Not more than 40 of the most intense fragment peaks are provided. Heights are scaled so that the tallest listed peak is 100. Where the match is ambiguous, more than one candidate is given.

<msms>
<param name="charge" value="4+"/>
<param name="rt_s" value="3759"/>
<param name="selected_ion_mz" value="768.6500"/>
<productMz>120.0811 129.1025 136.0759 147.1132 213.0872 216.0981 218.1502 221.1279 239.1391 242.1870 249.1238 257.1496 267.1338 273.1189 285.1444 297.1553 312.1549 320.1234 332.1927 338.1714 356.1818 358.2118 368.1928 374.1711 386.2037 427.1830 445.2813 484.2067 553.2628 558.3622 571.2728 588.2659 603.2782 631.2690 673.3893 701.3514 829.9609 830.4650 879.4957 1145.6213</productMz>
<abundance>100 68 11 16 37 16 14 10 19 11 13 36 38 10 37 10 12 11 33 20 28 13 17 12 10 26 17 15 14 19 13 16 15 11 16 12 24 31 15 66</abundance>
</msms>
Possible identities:
1) (ac)-ELASQPDVDGFLVGGASLKPEFVDIINAK (90%)
Mods: acetylation on the N-terminus; Precursor mass error: -5.0 ppm; Cleavages seen: 12 of 28; Taxon: Homo sapiens
Annotation: [(120.0811, "Imm-F"), (129.1025, "y1-H2O"), (147.1132, "y1"), (213.0872, "int PD"), (216.0981, "int SQ"), (218.1502, "y2"), (242.1870, "int LK"), (257.1496, "a2"), (267.1338, "b2-H2O"), (273.1189, "int GGAS"), (285.1444, "b2"), (312.1549, "int PDV"), (320.1234, "int DGF"), (332.1927, "y3"), (338.1714, "b3-H2O"), (356.1818, "b3"), (374.1711, "int PEF"), (427.1830, "int PDVD"), (445.2813, "y4"), (484.2067, "int PDVDG"), (553.2628, "b5-H2O"), (558.3622, "y5"), (571.2728, "b5"), (588.2659, "int PEFVD"), (631.2690, "int PDVDGF"), (673.3893, "y6"), (701.3514, "int PEFVDI"), (829.9609, "y16^2"), (830.4650, "y16^2+i"), (879.4957, "y17^2"), (1145.6213, "y10")]

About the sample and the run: The specimen is from Homo sapiens. Part of the Human Proteome Project chromosome-centric effort to find missing proteins in ejaculated human spermatozoa. Sperm proteins were fractionated and analysed by shotgun LC-MS/MS, with candidate missing proteins validated by targeted LC-SRM and antibody-based methods. Enzyme: trypsin. Fragmented using HCD.